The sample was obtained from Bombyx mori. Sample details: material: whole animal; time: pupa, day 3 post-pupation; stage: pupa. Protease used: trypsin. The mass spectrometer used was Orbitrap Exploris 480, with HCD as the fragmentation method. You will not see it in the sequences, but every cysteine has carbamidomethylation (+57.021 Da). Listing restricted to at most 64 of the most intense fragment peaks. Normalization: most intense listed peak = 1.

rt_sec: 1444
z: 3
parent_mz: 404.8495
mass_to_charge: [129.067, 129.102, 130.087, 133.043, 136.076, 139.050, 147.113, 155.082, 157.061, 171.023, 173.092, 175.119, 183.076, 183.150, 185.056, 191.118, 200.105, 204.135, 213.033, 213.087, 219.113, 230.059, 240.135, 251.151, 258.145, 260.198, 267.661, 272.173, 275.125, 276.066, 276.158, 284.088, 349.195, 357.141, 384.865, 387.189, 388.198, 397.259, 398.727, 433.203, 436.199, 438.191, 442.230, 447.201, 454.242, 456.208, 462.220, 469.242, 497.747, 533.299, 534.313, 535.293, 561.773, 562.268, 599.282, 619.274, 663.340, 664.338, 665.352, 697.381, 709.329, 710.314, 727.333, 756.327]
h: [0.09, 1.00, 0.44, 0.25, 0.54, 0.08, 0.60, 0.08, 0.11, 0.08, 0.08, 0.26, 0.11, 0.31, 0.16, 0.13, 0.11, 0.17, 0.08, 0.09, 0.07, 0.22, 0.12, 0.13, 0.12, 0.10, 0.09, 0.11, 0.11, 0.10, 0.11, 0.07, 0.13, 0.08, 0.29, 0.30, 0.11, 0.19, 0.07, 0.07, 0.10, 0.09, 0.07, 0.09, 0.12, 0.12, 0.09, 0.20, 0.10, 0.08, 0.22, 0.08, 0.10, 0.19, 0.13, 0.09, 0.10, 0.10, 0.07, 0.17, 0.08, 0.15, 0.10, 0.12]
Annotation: y1+ +K (147.113) | y2+ +G (204.135) | y4+ +EE (462.220) | y5+ +H (599.282) | y6+ +Q (727.333) | y8++ +PI (469.242) | b2+ +CD (276.066) | y1-H2O+ (129.102) | y1-NH3+ (130.087) | y6-H2O+ (709.329) | y6-NH3+ (710.314) | a1+ (133.043)
Best match: CDPIQHEEGK (0.99)
Elemental formula: C49H77N15O19S | Calculated monoisotopic mass: 1211.5241 Da | Precursor mass error: +2.1 ppm | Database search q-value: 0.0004 | Observed mass: 1211.527 Da | Residues the ladder does not order: C1-D2, P3-I4